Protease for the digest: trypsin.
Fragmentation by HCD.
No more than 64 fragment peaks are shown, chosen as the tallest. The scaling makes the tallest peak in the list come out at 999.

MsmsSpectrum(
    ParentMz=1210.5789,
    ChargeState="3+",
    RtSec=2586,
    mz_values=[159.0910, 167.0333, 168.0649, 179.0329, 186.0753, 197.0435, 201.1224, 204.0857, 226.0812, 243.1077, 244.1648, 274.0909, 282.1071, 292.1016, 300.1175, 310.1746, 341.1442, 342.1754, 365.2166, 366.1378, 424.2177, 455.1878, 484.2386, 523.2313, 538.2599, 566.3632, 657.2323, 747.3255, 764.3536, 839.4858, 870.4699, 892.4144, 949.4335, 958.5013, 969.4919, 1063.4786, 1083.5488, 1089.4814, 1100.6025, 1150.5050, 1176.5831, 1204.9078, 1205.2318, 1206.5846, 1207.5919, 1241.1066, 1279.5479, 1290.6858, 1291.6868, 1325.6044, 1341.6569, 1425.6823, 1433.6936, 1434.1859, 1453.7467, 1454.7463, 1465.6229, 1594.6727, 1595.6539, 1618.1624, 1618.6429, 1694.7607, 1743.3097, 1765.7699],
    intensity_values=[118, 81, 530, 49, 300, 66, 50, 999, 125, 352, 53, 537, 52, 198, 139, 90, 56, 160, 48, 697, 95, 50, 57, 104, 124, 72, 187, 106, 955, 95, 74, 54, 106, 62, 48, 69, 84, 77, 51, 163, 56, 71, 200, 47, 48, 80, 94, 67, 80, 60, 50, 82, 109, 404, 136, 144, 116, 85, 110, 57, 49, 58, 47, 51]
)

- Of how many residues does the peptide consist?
  A total of 32 residues.

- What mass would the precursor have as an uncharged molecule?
  Subtract 1.00728 from the m/z and multiply the result by 3: 3628.715 Da.

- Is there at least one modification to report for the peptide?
  No, nothing to report.

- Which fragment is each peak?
  310.1746: y2 | 424.2177: y3 | 538.2599: y4 | 764.3536: y6 | 892.4144: y7 | 949.4335: y8 | 1063.4786: y9 | 1150.5050: y10 | 1279.5479: y11 | 1465.6229: y12 | 1594.6727: y13 | 243.1077: b2 | 342.1754: b3 | 958.5013: b9 | 1290.6858: b12 | 1453.7467: b13 | 1433.6936: b26^2+ | 747.3255: y6-NH3 | 523.2313: y9-H2O^2+ | 1434.1859: y25-NH3^2+ | 226.0812: b2-NH3 | 1204.9078: precursor-NH3^3+ | 282.1071: int PSD-H2O | 300.1175: int PSD | 341.1442: int PEN | 455.1878: int PENN | 484.2386: int PSDIA | 159.0910: imm. W | 1205.2318: precursor-NH3^3+ isotope | 1291.6868: b12 isotope | 1454.7463: b13 isotope

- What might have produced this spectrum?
  NQVSLTCLVKGFYPSDIAVEWESNGQPENNYK
Confidence: 99%

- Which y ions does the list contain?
  y2, y3, y4, y6, y7, y8, y9, y10, y11, y12 and y13.

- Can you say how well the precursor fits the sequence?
  Error in ppm: +0.1 (calculated m/z 1210.5787).